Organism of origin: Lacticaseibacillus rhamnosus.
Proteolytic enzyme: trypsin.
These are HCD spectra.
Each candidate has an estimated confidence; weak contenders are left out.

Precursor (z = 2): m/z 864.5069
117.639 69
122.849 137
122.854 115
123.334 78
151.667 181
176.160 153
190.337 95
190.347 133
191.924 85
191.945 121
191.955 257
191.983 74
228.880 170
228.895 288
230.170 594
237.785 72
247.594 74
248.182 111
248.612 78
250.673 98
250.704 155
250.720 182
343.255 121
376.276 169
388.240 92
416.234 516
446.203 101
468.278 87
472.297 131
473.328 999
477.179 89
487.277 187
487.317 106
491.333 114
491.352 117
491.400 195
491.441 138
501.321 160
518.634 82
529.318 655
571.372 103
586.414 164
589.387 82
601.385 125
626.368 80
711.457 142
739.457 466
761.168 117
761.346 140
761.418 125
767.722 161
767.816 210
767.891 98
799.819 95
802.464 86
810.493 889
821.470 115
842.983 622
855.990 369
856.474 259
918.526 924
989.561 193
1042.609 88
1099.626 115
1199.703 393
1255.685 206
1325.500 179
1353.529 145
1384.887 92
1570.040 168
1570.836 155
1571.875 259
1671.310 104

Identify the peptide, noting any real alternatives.
#1 (+229.16)-GELPLAPGYQPK(+229.16) 99%

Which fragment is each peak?
473.328 y2, 918.526 y6, 810.493 b6, 529.318 b3, 230.170 intact tag, 416.234 b2, 739.457 b5, 1199.703 y9, 855.990 precursor-NH3²⁺, 1255.685 b10, 989.561 y7, 376.276 y1, 501.321 a3, 711.457 a5, 601.385 y3, 821.470 y5, 446.203 PGYQ internal, 388.240 a2, 626.368 b4

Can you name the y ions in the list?
y1, y2, y3, y5, y6, y7 and y9.

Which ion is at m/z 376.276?
The annotation at m/z 376.276 is y1, which stands for the last residue (K), charge 1+.